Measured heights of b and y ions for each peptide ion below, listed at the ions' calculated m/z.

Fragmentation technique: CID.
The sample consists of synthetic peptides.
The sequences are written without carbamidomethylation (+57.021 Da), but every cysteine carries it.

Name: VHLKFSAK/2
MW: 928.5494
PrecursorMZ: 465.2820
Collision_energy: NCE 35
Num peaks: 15
147.113 3 y1
218.150 1 y2
237.135 62 b2
305.182 3 y3
350.219 24 b3
392.229 2 b7^2
415.748 93 y7^2
452.250 11 y4
478.314 2 b4
580.345 26 y5
625.382 2 b5
693.429 100 y6
712.414 3 b6
783.451 10 b7
830.488 1 y7

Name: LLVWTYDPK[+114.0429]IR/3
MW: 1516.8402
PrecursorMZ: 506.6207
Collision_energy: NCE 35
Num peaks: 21
175.119 3 y1
227.175 25 b2
288.203 5 y2
314.200 37 y4^2
326.244 10 b3
371.714 10 y5^2
453.246 7 y6^2
512.323 1 b4
530.341 2 y3
596.809 44 y8^2
613.371 4 b5
615.830 3 b9^2
627.394 14 y4
646.343 100 y9^2
672.372 1 b10^2
702.885 10 y10^2
742.421 6 y5
776.434 1 b6
891.461 6 b7
905.484 3 y6
1006.532 6 y7

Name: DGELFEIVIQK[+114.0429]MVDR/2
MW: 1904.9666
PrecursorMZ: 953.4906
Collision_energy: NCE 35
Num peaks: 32
290.146 9 y2
302.098 6 b3
389.214 18 y3
415.182 9 b4
502.271 1 y7^2
520.255 37 y4
562.251 10 b5
608.348 2 y9^2
672.869 14 y10^2
691.293 30 b6
693.867 1 b11^2
746.403 16 y11^2
759.387 7 b12^2
762.393 67 y5
802.945 20 y12^2
804.377 44 b7
867.466 5 y13^2
890.451 94 y6
895.977 40 y14^2
903.446 62 b8
1003.535 100 y7
1016.530 37 b9
1102.604 95 y8
1144.589 9 b10
1215.688 44 y9
1344.730 37 y10
1386.726 9 b11
1491.799 14 y11
1517.767 7 b12
1616.835 13 b13
1731.862 12 b14
1733.925 4 y13

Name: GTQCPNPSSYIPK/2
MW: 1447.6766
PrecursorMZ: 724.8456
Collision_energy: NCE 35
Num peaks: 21
244.166 26 y2
287.135 3 b3
357.250 7 y3
447.166 26 b4
501.766 4 y9^2
520.313 4 y4
544.218 1 b5
581.782 13 y10^2
607.345 6 y5
645.811 27 y11^2
658.261 10 b6
694.377 4 y6
696.335 3 y12^2
791.430 22 y7
842.346 3 b8
905.473 4 y8
929.378 1 b9
1002.525 100 y9
1092.442 7 b10
1162.556 30 y10
1205.526 49 b11

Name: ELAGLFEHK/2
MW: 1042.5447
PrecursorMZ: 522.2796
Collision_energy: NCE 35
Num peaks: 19
243.134 21 b2
284.172 16 y2
314.171 5 b3
337.187 2 y5^2
365.698 17 y6^2
371.193 4 b4
401.216 42 y7^2
413.214 14 y3
449.227 2 b8^2
457.758 23 y8^2
484.277 12 b5
560.283 68 y4
631.345 3 b6
673.367 18 y5
730.388 51 y6
760.388 8 b7
801.425 100 y7
897.446 21 b8
914.509 2 y8

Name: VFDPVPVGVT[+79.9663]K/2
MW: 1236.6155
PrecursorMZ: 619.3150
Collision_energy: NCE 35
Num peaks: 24
247.144 27 b2
292.146 1 y5^2
328.127 4 y2
340.673 1 y6^2
362.171 53 b3
390.207 2 y7^2
427.195 2 y3
438.733 14 y8^2
459.224 3 b4
484.217 11 y4
496.247 32 y9^2
558.292 33 b5
569.781 21 y10^2
583.285 18 y5
655.345 2 b6
680.338 49 y6
754.413 8 b7
779.406 7 y7
811.435 2 b8
876.459 100 y8
910.503 5 b9
991.486 81 y9
1091.517 1 b10
1138.554 2 y10

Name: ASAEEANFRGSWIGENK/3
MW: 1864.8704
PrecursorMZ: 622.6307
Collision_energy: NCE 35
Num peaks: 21
261.156 1 y2
359.156 4 b4
447.220 6 y4
488.199 2 b5
488.728 6 b9^2
523.773 4 y9^2
559.236 3 b6
560.304 8 y5
597.307 7 y10^2
654.328 22 y11^2
689.847 31 y12^2
710.336 5 b13^2
746.383 3 y6
754.368 57 y13^2
803.368 3 b15^2
818.889 58 y14^2
820.347 9 b8
854.408 100 y15^2
860.390 1 b16^2
890.437 7 y8
897.924 9 y16^2

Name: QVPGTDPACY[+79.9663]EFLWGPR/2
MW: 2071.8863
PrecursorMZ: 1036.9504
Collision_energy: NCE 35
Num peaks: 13
329.193 3 y3
515.273 4 y4
628.357 2 y5
738.312 5 y11^2
775.425 1 y6
795.826 1 y12^2
923.387 100 y15^2
972.921 2 y16^2
1147.497 2 y8
1307.528 2 y9
1475.618 20 y11
1590.645 1 y12
1845.767 1 y15

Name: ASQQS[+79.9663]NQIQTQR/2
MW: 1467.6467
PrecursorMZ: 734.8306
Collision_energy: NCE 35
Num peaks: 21
287.135 2 b3
303.178 18 y2
387.217 5 y6^2
404.225 80 y3
415.194 6 b4
532.284 100 y4
582.192 2 b5
591.767 5 y9^2
645.368 34 y5
655.796 35 y10^2
696.235 33 b6
699.312 24 y11^2
773.426 16 y6
824.293 12 b7
887.469 11 y7
937.378 21 b8
1054.468 21 y8
1065.436 16 b9
1166.484 11 b10
1182.526 4 y9
1294.542 19 b11

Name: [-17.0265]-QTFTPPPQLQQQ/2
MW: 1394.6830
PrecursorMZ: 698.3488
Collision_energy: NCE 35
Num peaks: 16
275.135 3 y2
360.155 3 b3
403.194 2 y3
461.203 46 b4
516.278 4 y4
558.256 2 b5
644.336 2 y5
655.309 3 b6
741.389 3 y6
838.442 5 y7
880.420 3 b8
935.495 100 y8
993.504 6 b9
1036.542 6 y9
1121.563 4 b10
1249.621 4 b11

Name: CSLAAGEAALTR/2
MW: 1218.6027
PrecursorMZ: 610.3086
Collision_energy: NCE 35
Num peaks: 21
248.070 7 b2
276.167 9 y2
361.154 32 b3
389.251 15 y3
394.717 4 y8^2
432.191 21 b4
460.288 17 y4
486.777 4 y10^2
503.228 21 b5
531.325 19 y5
560.250 4 b6
660.367 12 y6
689.292 7 b7
717.389 100 y7
760.329 6 b8
788.426 75 y8
831.367 8 b9
859.463 50 y9
944.451 8 b10
972.547 17 y10
1045.498 3 b11